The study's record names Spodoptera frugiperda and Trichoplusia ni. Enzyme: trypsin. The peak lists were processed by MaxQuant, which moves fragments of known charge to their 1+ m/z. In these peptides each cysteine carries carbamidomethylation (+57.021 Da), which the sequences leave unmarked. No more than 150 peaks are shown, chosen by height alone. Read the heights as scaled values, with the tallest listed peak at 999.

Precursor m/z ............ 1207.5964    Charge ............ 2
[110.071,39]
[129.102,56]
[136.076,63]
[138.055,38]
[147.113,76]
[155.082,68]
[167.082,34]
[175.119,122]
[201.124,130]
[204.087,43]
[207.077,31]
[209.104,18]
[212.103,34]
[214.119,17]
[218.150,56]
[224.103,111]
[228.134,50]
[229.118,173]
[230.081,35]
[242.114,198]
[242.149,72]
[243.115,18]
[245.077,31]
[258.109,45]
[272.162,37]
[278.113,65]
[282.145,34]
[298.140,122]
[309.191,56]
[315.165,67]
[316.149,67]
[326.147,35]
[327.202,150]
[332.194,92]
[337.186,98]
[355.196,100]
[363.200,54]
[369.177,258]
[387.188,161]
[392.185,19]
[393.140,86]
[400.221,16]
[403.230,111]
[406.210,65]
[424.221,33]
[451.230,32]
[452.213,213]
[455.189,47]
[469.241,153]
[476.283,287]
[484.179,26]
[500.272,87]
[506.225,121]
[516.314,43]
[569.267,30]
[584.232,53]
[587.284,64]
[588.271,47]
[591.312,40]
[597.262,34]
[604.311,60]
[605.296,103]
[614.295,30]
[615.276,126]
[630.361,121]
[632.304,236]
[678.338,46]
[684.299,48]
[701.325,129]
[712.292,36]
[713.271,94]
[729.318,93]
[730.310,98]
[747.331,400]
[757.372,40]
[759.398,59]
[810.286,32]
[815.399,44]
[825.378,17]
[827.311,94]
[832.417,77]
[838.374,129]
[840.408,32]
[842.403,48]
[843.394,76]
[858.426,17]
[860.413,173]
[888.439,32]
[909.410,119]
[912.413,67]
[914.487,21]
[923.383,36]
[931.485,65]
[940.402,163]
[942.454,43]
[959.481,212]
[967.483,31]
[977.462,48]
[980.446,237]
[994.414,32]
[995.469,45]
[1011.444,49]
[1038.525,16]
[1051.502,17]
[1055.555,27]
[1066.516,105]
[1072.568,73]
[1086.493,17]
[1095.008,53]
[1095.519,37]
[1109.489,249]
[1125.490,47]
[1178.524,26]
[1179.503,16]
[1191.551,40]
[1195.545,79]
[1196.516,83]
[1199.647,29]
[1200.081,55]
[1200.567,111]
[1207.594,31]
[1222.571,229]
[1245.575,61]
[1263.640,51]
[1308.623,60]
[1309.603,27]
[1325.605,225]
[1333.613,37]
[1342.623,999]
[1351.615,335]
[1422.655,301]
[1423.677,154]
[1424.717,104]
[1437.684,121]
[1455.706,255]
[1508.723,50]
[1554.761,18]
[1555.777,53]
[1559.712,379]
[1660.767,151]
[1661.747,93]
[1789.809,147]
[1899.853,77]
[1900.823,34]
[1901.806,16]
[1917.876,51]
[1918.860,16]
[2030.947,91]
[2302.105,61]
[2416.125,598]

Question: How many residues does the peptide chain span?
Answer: Peptide length = 23 residues.

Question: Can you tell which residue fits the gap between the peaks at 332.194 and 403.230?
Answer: The peaks are 71.036 apart, matching alanine (A) with residue mass 71.037.

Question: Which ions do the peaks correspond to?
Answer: 147.11 [y(1)]; 218.15 [y(2)]; 332.19 [y(3)]; 403.23 [y(4)]; 516.31 [y(5)]; 630.36 [y(6)]; 759.40 [y(7)]; 888.44 [y(8)]; 1245.58 [y(12)]; 1342.62 [y(13)]; 1455.71 [y(14)]; 155.08 [b(2)]; 242.11 [b(3)]; 355.20 [b(4)]; 469.24 [b(5)]; 632.30 [b(6)]; 747.33 [b(7)]; 860.41 [b(8)]; 959.48 [b(9)]; 1072.57 [b(10)]; 129.10 [y(1)-18]; 201.12 [y(2)-17]; 315.17 [y(3)-17]; 1325.61 [y(13)-17]; 224.10 [b(3)-18]; 337.19 [b(4)-18]; 451.23 [b(5)-18]; 452.21 [b(5)-17]; 614.30 [b(6)-18]; 615.28 [b(6)-17]; 729.32 [b(7)-18]; 730.31 [b(7)-17]; 842.40 [b(8)-18]; 843.39 [b(8)-17]; 942.45 [b(9)-17]; 214.12 [a(3)]; 327.20 [a(4)]; 604.31 [a(6)]; 832.42 [a(8)]; 931.49 [a(9)]; 1207.59 [precursor^2+]; 212.10 [int PGG]; 326.15 [int PGGN]; 393.14 [int NYD]; 455.19 [int PGGNE]; 506.23 [int INYD]; 584.23 [int PGGNEE]; 136.08 [immonium Y]; 243.12 [b(3) M+1]

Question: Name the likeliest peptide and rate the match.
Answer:
1. PGSINYDLVLPGGNEEENLANAK (0.99)

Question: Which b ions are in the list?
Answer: b2, b3, b4, b5, b6, b7, b8, b9 and b10.

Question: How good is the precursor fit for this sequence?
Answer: Using the theoretical m/z of 1207.5953, one obtains an error of +0.9 ppm.

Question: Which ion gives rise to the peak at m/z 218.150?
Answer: That's y(2) at m/z 218.150, in other words the last 2 residues (AK), charge 1+.

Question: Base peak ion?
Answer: m/z: 1342.623 | Ion: y(13) | Description: the last 13 residues (PGGNEEENLANAK), charge 1+